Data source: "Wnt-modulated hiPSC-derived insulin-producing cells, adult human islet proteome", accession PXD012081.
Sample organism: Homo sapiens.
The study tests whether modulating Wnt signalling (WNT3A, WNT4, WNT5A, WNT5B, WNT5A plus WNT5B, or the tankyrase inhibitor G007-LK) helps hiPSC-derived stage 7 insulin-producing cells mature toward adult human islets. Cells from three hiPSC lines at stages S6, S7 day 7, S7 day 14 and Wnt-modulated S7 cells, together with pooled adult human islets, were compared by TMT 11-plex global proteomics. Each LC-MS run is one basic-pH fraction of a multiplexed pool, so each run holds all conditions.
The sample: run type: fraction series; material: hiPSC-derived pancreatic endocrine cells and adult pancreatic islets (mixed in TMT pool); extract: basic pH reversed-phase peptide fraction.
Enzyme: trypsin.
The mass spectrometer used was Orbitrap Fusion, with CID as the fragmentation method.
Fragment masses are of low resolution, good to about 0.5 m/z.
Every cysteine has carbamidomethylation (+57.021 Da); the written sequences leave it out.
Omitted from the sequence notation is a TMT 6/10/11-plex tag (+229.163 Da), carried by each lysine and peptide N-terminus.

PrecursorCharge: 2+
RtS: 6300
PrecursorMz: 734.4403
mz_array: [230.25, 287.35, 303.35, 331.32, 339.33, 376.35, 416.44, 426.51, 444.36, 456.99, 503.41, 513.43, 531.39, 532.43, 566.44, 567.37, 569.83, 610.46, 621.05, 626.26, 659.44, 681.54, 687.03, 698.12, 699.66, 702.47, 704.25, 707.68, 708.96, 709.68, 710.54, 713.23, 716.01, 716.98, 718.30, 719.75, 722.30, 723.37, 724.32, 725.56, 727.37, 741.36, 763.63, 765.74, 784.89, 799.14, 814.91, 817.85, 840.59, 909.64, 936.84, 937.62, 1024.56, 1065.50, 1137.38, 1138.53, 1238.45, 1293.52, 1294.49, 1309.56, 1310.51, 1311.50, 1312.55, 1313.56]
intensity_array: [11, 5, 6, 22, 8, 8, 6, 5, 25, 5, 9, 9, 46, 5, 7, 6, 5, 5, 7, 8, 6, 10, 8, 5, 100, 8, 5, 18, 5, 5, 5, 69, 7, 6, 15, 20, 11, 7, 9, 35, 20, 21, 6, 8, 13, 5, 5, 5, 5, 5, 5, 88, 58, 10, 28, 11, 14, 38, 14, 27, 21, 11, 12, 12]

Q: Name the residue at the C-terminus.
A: Arginine (R)

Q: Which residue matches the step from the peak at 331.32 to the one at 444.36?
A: Taking the difference yields 113.04, in agreement with leucine or isoleucine (L/I), residue mass 113.08.

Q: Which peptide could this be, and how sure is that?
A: {"TLSPVPLQLDR": 0.99}

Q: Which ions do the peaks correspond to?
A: a(1)+ (303.35); b(1)+ (331.32); a(2)+ (416.44); b(2)-H2O+ (426.51); b(2)+ (444.36); a(3)+ (503.41); y(4)+ or b(3)+ (531.39); b(4)-H2O+ (610.46); prec-H2O++ (725.56); b(5)+ (727.37); y(6)+ (741.36); y(7)+ (840.59); a(7)+ (909.64); y(8)+ (937.62); y(9)+ (1024.56); b(8)+ (1065.50); b(10)+ (1293.52); b(10)+ isotope (1294.49)

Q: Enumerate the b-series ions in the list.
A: b1, b2, b5, b8 and b10.